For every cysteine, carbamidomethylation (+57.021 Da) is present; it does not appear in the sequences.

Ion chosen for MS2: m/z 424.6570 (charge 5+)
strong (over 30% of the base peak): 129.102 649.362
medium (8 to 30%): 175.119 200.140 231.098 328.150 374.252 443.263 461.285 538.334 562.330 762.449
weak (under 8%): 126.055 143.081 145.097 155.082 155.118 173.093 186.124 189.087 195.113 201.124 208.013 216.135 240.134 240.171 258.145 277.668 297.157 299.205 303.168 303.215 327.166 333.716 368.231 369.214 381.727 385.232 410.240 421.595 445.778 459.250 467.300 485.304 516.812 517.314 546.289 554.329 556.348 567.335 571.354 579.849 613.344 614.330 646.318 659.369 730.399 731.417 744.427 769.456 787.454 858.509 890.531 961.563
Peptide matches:
- KKEGKISSKTAAKLSTSAKR 0.99
Mods: none
Formula: C90H167N29O29
Theoretical neutral mass: 2118.2485 Da
Explained intensity: 77%
Bonds covered: 15 of 19
Protein: Ubiquitin-conjugating enzyme E2 E2 (UBE2E2, Q96LR5)
Protein's organism: Homo sapiens
Observed mass: 2118.249 Da
Residues the ladder does not order: E3-G4, I6-S8
Ion assignments:
129.10  b(2) 2+
143.08  int AA
145.10  int TA-CO
155.08  int TA-H2O
173.09  int TA
175.12  y(1)
186.12  int GK
189.09  int ST
200.14  int AK
201.12  int IS
216.14  int SK
240.13  int KE-H2O
240.17  b(2)-NH3
258.15  int KE
277.67  b(5)-NH3 2+
303.17  int SSK
303.22  y(2)
333.72  b(6)-H2O 2+
368.23  b(3)-H2O
369.21  b(3)-NH3
374.25  y(3)
381.73  y(7) 2+
443.26  b(4)
445.78  y(8) 2+
461.29  y(4)
516.81  y(10) 2+
554.33  b(5)-NH3
562.33  y(5)
567.34  y(11) 2+
571.35  b(5)
579.85  b(11) 2+
649.36  y(6)
744.43  y(7)-H2O
762.45  y(7)
858.51  b(8)
890.53  y(8)

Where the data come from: Species of origin: Homo sapiens. Enzyme: trypsin. MS2 fragmentation method: HCD.